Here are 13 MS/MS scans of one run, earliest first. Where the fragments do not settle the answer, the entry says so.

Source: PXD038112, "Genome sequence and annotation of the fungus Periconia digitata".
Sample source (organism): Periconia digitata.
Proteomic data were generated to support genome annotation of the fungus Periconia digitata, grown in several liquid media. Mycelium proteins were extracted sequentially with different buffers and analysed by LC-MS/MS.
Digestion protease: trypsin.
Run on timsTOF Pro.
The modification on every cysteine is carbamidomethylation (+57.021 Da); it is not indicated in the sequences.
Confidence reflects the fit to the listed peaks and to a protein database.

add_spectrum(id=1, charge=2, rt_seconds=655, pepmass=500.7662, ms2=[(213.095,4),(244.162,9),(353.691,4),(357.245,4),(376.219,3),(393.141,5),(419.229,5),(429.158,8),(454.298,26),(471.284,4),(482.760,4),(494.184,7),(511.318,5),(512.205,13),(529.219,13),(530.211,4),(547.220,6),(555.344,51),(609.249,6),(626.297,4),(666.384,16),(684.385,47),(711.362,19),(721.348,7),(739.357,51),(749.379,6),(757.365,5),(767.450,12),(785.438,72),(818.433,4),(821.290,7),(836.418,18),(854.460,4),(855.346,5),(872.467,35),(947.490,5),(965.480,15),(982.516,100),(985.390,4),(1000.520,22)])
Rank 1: QSTETPLPK
Reliability: secure
Molecular formula: C43H73N11O16
Mass error: -5.8 ppm
Cleavages seen: 7 of 8
Peaks accounted for: y2 = 244.162, y3 = 357.245, y4 = 454.298, y5 = 555.344, y6 = 684.385, y7 = 785.438, y8 = 872.467, b7 = 757.365, y8-H2O = 854.460, b4-NH3 = 429.158, b5-H2O = 529.219, b7-H2O = 739.357, parent = 1000.520

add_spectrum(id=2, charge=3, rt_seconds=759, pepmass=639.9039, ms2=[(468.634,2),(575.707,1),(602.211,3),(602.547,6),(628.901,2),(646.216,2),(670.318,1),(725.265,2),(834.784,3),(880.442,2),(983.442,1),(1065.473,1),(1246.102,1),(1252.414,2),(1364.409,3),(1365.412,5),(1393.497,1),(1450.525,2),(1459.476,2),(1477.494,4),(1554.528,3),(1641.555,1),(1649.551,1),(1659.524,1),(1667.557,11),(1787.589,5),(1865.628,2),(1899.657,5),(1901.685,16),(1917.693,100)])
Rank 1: IHDCQNNANEDIYMK with an iron(III) ion in place of three protons (+52.911 Da) (unlocalised)
Reliability: uncertain
Peaks accounted for: y9^2 = 575.707, y13 = 1667.557, y14^3 = 602.211, b11 = 1364.409, b12 = 1477.494, y13-H2O = 1649.551, y14-NH3 = 1787.589, b12-H2O = 1459.476, y14^3+i = 602.547, b11+i = 1365.412

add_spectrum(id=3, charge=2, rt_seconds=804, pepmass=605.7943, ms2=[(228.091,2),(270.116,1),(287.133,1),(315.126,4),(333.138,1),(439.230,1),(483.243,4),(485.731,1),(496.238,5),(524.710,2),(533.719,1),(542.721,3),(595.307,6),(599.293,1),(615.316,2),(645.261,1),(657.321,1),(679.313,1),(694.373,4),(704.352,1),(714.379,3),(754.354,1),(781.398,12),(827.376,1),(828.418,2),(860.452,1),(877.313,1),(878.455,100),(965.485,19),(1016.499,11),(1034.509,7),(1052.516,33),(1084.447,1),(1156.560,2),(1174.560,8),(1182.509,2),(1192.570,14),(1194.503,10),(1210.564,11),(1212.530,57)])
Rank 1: SASSPSVVEGYK
Reliability: secure
Molecular formula: C52H83N13O20
Mass error: -11.3 ppm
Cleavages seen: 7 of 11
Peaks accounted for: y4 = 496.238, y5 = 595.307, y6 = 694.373, y7 = 781.398, y8 = 878.455, y9 = 965.485, y9^2 = 483.243, y10 = 1052.516, b4 = 333.138, y8-H2O = 860.452, y10-H2O = 1034.509, b4-H2O = 315.126

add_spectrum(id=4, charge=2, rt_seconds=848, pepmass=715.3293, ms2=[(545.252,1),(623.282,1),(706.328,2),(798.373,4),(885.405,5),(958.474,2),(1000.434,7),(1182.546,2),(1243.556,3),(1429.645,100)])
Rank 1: SVDKDSPSEFYR
Reliability: probable
Molecular formula: C62H92N16O23
Mass error: -5.6 ppm
Cleavages seen: 4 of 11
Peaks accounted for: y6 = 798.373, y7 = 885.405, y8 = 1000.434, y10 = 1243.556, b5 = 545.252, parent-H2O^2 = 706.328, parent = 1429.645

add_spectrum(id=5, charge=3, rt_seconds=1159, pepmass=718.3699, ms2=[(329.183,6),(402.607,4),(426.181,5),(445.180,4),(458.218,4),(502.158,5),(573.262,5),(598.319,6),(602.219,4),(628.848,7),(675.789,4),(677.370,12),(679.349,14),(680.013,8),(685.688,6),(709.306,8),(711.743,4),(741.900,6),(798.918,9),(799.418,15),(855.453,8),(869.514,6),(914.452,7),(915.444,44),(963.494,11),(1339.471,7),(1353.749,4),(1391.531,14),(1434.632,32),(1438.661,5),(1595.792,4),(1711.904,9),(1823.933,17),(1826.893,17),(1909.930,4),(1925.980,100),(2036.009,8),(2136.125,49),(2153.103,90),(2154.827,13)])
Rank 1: VQTDLDQPASASARPEGVIAK
Reliability: probable
Molecular formula: C91H153N27O33
Mass error: -11.4 ppm
Cleavages seen: 7 of 20
Peaks accounted for: y8 = 869.514, y13^2 = 628.848, y14 = 1353.749, y14^2 = 677.370, y16^2 = 798.918, y17^2 = 855.453, y19 = 1925.980, y19^2 = 963.494, b3 = 329.183, y20-H2O = 2036.009, parent = 2153.103, internal-QTDL = 458.218, y16^2+i = 799.418

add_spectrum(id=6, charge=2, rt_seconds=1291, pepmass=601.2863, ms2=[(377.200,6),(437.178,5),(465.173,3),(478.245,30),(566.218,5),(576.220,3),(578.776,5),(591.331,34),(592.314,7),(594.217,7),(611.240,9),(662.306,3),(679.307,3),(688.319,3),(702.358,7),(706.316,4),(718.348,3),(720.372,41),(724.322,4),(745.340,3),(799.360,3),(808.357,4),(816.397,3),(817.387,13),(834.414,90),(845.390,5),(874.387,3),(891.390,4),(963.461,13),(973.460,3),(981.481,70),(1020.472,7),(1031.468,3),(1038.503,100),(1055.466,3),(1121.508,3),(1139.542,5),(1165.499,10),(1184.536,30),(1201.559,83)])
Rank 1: YGFNEITTEK
Reliability: secure
Molecular formula: C54H80N12O19
Mass error: -6.8 ppm
Cleavages seen: 8 of 9
Peaks accounted for: y3 = 377.200, y4 = 478.245, y5 = 591.331, y6 = 720.372, y7 = 834.414, y8 = 981.481, y9 = 1038.503, b5 = 611.240, b6 = 724.322, b9 = 1055.466, y6-H2O = 702.358, y7-H2O = 816.397, y7-NH3 = 817.387, b4-NH3 = 465.173, b5-NH3 = 594.217, b6-H2O = 706.316, parent = 1201.559

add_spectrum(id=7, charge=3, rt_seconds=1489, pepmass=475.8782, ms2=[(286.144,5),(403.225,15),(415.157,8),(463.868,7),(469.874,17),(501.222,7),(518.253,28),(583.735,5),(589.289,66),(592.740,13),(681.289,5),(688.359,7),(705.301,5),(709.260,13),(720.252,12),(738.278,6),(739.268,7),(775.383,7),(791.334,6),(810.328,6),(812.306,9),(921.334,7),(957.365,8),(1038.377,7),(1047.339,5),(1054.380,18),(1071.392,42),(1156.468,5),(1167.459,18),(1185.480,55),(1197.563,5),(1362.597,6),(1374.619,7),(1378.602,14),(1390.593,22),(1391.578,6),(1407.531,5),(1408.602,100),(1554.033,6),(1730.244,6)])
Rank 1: QILDQSVADVER with an iron(III) ion in place of three protons (+52.911 Da); the site is not settled
Reliability: probable
Peaks accounted for: y3 = 403.225, y4 = 518.253, y5 = 589.289, y6 = 688.359, y7 = 775.383, y9 = 1071.392, y10^2 = 592.740, y4-NH3 = 501.222, y5-H2O^2 = 286.144, y9-NH3 = 1054.380, y10-NH3 = 1167.459, y10-H2O^2 = 583.735, b6-H2O = 720.252, parent-H2O^3 = 469.874

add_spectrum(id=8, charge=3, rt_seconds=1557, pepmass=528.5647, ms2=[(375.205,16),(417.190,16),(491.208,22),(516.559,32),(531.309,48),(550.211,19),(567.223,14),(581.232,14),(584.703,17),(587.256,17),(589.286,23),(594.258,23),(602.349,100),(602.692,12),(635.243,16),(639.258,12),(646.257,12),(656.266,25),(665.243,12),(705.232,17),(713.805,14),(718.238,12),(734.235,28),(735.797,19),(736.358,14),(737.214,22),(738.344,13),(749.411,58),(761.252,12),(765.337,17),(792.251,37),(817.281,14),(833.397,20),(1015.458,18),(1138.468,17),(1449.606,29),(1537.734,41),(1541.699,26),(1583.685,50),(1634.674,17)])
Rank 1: IHEVDSTFADVGIK, carrying an iron(III) ion in place of three protons (+52.911 Da) at an undetermined site
Reliability: uncertain
Peaks accounted for: y5 = 531.309, y6 = 602.349, y7 = 749.411, y7^2 = 375.205, y13^2 = 735.797, b6 = 734.235, b10^2 = 584.703, parent = 1583.685

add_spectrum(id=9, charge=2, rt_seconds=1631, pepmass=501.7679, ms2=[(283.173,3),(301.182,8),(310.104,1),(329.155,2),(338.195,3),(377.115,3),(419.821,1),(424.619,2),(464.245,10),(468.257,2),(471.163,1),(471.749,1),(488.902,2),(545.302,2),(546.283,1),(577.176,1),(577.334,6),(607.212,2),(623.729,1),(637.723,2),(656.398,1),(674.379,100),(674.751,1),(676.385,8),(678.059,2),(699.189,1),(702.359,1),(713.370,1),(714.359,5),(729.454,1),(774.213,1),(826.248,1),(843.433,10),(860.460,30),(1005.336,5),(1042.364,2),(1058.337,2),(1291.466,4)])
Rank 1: AAWPIYPGK
Reliability: secure
Molecular formula: C50H71N11O11
Mass error: -12.2 ppm
Cleavages seen: 5 of 8
Peaks accounted for: y3 = 301.182, y4 = 464.245, y5 = 577.334, y6 = 674.379, y7 = 860.460, b3 = 329.155, b6 = 702.359, y3-H2O = 283.173, y7-NH3 = 843.433, internal-AWPI = 468.257

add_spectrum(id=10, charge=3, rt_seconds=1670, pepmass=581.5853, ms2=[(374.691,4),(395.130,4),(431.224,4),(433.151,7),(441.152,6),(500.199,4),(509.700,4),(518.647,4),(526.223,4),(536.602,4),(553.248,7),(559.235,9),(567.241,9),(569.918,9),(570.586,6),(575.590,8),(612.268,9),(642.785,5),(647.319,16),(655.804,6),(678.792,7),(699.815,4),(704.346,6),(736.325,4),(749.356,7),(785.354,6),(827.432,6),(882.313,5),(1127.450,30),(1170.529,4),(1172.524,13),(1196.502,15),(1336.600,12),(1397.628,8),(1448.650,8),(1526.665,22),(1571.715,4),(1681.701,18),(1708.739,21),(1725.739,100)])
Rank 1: ESELLGAELTAYHTR, carrying an iron(III) ion in place of three protons (+52.911 Da) at an undetermined site
Reliability: uncertain
Peaks accounted for: y5 = 647.319, y6^2 = 374.691, y7^2 = 431.224, y11^2 = 642.785, y12 = 1397.628, y13 = 1526.665, b8 = 882.313, parent-H2O^3 = 575.590

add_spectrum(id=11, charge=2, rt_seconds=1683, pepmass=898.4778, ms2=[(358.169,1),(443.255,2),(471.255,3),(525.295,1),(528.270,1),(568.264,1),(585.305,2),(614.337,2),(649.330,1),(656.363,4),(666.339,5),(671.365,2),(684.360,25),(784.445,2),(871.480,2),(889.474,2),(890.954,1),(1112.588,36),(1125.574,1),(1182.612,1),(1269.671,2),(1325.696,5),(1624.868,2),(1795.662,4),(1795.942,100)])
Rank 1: ATGQIGGVPGSSLGPIEAGK
Reliability: probable
Molecular formula: C77H130N22O27
Mass error: -3.6 ppm
Cleavages seen: 9 of 19
Peaks accounted for: y6 = 614.337, y7 = 671.365, y8 = 784.445, y9 = 871.480, y12 = 1112.588, y15 = 1325.696, b4 = 358.169, b5 = 471.255, b6 = 528.270, b7 = 585.305, b8 = 684.360, b13 = 1125.574, b14 = 1182.612, b7-NH3 = 568.264, b8-H2O = 666.339, a5 = 443.255, a8 = 656.363, parent-H2O^2 = 889.474, parent = 1795.942

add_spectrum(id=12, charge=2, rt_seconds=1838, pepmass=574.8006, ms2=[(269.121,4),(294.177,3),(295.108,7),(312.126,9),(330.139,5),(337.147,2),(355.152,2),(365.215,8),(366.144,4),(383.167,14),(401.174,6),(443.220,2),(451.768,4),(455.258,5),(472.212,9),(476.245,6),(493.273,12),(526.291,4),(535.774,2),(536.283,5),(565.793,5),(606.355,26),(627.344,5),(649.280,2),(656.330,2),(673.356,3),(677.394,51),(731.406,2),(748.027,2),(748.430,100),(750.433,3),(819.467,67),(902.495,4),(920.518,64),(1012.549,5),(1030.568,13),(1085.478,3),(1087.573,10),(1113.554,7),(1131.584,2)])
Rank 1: [Carbamyl]-GQTAAALQAFK
Reliability: probable
Molecular formula: C50H81N15O16
Mass error: -10.4 ppm
Cleavages seen: 8 of 10
Peaks accounted for: y2 = 294.177, y3 = 365.215, y4 = 493.273, y5 = 606.355, y6 = 677.394, y7 = 748.430, y8 = 819.467, y9 = 920.518, b3 = 330.139, b4 = 401.174, b5 = 472.212, b7 = 656.330, y4-NH3 = 476.245, y7-NH3 = 731.406, y9-H2O = 902.495, y10-H2O = 1030.568, b3-H2O = 312.126, b4-H2O = 383.167, parent-H2O^2 = 565.793

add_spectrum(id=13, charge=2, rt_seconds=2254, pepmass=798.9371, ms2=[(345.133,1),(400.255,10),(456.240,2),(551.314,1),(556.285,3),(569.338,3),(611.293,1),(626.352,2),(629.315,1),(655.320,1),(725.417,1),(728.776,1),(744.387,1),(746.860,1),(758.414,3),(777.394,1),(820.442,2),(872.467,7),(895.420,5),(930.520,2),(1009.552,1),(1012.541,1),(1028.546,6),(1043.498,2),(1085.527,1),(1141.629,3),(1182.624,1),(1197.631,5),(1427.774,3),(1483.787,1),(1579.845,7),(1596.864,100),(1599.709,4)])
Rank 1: LGLGDLGVNGMGIPVGK
Reliability: probable
Molecular formula: C70H121N19O21S
Mass error: -6.8 ppm
Cleavages seen: 7 of 16
Peaks accounted for: y4 = 400.255, y8 = 758.414, y9 = 872.467, y11 = 1028.546, y12 = 1141.629, y16 = 1483.787, b5 = 456.240, b6 = 569.338, b7 = 626.352, b8 = 725.417, b13 = 1197.631, b6-H2O = 551.314, parent = 1596.864